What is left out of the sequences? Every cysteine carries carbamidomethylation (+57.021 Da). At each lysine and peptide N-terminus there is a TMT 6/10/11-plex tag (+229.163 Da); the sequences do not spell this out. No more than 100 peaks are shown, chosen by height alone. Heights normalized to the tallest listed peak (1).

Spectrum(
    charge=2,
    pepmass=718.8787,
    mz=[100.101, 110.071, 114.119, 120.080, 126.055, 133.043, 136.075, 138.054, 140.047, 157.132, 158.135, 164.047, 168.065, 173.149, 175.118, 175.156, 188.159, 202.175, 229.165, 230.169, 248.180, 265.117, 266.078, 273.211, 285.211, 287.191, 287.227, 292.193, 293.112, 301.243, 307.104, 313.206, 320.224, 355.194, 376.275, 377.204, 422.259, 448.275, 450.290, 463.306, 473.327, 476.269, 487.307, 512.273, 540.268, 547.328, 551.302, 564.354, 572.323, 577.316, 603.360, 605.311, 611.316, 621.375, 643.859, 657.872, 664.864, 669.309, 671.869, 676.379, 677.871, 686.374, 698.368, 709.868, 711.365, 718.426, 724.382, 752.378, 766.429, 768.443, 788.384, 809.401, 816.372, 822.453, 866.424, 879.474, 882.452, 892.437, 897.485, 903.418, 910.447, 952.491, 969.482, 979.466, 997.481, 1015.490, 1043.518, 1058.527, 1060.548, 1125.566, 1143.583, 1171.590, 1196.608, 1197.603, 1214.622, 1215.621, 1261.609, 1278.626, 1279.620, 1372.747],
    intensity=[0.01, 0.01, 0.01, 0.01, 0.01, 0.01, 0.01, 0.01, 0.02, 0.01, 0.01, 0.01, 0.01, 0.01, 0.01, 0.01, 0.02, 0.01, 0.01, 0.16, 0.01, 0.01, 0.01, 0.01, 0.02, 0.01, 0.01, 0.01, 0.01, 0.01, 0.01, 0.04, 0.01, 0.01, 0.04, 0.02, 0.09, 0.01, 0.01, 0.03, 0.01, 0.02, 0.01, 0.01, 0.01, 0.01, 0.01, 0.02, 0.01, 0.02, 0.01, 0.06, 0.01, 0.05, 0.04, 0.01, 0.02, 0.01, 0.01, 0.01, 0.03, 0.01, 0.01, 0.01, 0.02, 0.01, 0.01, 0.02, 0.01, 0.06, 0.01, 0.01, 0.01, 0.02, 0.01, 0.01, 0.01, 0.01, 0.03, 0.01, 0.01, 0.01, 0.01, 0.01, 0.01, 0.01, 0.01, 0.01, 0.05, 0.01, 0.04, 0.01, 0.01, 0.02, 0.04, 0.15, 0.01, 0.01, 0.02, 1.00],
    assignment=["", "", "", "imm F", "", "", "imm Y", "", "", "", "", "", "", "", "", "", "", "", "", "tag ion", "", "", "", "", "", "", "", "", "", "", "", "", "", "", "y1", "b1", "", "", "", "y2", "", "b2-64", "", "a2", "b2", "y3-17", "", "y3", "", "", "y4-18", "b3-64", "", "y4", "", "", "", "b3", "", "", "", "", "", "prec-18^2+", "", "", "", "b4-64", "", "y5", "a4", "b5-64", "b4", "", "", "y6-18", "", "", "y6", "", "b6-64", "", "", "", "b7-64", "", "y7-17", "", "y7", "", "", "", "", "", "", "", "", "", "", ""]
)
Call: M[+15.9949]YEFGTSK
Confidence: 90%
Chemical formula: C59[13C]8H103N11[15N]2O19S
Error: +0.4 ppm
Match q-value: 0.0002
From protein: Coatomer subunit alpha (NEMVEDRAFT_v1g187173, A7S9A4)

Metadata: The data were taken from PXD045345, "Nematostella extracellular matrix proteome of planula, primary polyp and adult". The sample comes from Nematostella vectensis. Proteins were proteolysed with trypsin. Data acquired on Q Exactive.